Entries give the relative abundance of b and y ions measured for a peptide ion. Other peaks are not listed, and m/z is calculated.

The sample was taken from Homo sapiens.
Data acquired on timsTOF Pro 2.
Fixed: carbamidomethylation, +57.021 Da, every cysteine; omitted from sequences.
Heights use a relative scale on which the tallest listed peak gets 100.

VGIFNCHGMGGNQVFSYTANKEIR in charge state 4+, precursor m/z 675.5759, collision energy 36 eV
330.195	100	y5^2
417.246	53	y3
497.769	15	y8^2
614.820	28	y10^2
659.383	48	y5
730.421	69	y6
828.382	29	b7
831.468	15	y7
994.532	88	y8
1081.564	15	y9
1228.632	31	y10

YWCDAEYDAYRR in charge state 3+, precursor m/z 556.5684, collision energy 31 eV
283.164	75	y4^2
331.220	45	y2
422.209	49	y6^2
486.730	38	y7^2
522.249	78	y8^2
659.778	100	y10^2
680.347	72	y5
752.817	49	y11^2
843.411	17	y6
972.453	16	y7

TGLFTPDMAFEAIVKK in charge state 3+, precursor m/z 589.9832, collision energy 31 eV
275.208	78	y2
374.276	68	y3
419.229	14	b4
518.797	27	y9^2
520.277	46	b5
558.397	76	y5
576.310	39	y10^2
624.836	100	y11^2
675.360	32	y12^2
687.440	49	y6
732.356	36	b7
748.895	62	y13^2
811.418	81	b15^2
834.508	62	y7
905.545	51	y8
934.434	29	b9
1036.586	24	y9
1151.613	27	y10
1248.666	11	y11

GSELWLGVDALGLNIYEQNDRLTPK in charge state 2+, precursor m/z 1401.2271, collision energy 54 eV
274.103	100	b3
573.267	61	b5
842.441	41	b8
1100.569	43	y9
1198.610	14	b12
1263.633	56	y10
1311.694	34	b13
1490.760	54	y12
1660.865	32	y14

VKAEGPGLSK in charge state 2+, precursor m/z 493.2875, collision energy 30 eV
228.171	3	b2
234.145	10	y2
299.208	9	b3
347.229	10	y3
404.250	5	y4
428.250	2	b4
485.272	4	b5
501.303	27	y5
558.325	50	y6
582.325	1	b6
639.346	3	b7
687.367	27	y7
752.430	2	b8
758.404	100	y8
839.462	3	b9
886.499	14	y9

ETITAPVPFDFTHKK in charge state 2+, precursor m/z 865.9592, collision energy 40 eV
445.229	45	b4
513.314	52	y4
516.266	33	b5
775.410	19	y6
809.440	100	b8
1019.531	70	y8
1215.652	41	y10
1387.737	83	y12

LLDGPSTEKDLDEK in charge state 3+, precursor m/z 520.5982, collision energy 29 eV
276.155	19	y2
342.202	42	b3
391.182	78	y3
489.243	88	y8^2
504.266	42	y4
532.759	22	y9^2
581.285	92	y10^2
609.796	27	y11^2
619.293	42	y5
667.310	100	y12^2
747.388	39	y6
876.431	34	y7
977.479	90	y8
1064.511	58	y9

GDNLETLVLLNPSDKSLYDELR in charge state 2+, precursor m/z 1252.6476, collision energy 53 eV
630.273	86	b6
695.336	86	y5
743.357	74	b7
955.509	20	b9
1322.659	46	y11
1436.702	100	y12
1549.786	24	y13
1609.843	74	b15
1662.870	52	y14

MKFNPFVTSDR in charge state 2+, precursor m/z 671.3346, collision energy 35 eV
260.143	13	b2
290.146	10	y2
377.178	16	y3
407.211	30	b3
478.226	53	y4
521.254	30	b4
577.294	31	y5
618.307	2	b5
724.362	23	y6
765.375	2	b6
821.415	100	y7
864.444	5	b7
935.458	5	y8
1082.526	40	y9
1210.621	5	y10

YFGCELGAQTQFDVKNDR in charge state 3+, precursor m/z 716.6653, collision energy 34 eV
290.146	22	y2
311.139	17	b2
404.189	87	y3
511.257	67	y8^2
528.191	15	b4
532.284	62	y4
625.810	65	y10^2
631.352	77	y5
657.234	59	b5
661.328	42	y11^2
689.839	33	y12^2
746.379	55	y6
746.381	33	y13^2
810.902	33	y14^2
827.339	15	b7
890.918	68	y15^2
893.448	62	y7
898.376	15	b8
919.429	52	y16^2
992.963	93	y17^2
1021.506	16	y8
1026.435	17	b9
1122.554	100	y9
1250.612	15	y10
1321.650	16	y11
1378.671	15	y12
1491.755	74	y13

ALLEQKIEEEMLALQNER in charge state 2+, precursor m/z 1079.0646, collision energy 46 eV
298.213	55	b3
555.314	66	b5
659.347	30	y5
683.409	100	b6
843.468	16	y7
974.509	16	y8
1054.578	94	b9
1183.620	16	b10
1427.745	16	b12